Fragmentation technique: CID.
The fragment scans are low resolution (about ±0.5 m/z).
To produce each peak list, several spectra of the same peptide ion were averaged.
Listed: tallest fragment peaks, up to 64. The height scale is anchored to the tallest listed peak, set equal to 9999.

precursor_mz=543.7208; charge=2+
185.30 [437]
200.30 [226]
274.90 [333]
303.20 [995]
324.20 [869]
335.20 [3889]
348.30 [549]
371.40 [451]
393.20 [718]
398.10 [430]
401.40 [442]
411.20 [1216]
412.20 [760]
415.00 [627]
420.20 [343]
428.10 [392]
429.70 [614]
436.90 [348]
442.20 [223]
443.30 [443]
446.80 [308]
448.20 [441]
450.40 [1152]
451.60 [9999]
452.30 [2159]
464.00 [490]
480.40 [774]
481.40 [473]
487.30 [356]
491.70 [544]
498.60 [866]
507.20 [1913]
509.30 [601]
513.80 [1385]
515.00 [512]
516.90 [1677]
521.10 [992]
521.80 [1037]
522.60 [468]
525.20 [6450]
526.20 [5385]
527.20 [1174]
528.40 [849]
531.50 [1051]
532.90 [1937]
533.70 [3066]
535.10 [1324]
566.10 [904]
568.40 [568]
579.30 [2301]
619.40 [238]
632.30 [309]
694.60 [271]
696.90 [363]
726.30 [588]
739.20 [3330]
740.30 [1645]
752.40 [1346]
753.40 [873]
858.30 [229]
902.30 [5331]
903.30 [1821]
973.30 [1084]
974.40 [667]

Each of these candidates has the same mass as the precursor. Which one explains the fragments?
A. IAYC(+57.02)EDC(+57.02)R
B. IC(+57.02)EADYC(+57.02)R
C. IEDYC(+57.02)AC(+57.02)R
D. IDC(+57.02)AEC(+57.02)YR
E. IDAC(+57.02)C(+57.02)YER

Candidate A.

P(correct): 99%
Peaks accounted for: 185.30 [b2]; 335.20 [y2]; 348.30 [b3]; 450.40 [y3]; 451.60 [y6²⁺]; 487.30 [y7²⁺]; 535.10 [precursor-H2O²⁺]; 579.30 [y4]; 619.40 [b5-H2O]; 739.20 [y5]; 740.30 [y5 13C]; 752.40 [b6]; 902.30 [y6]; 903.30 [y6 13C]; 973.30 [y7]; 974.40 [y7 13C]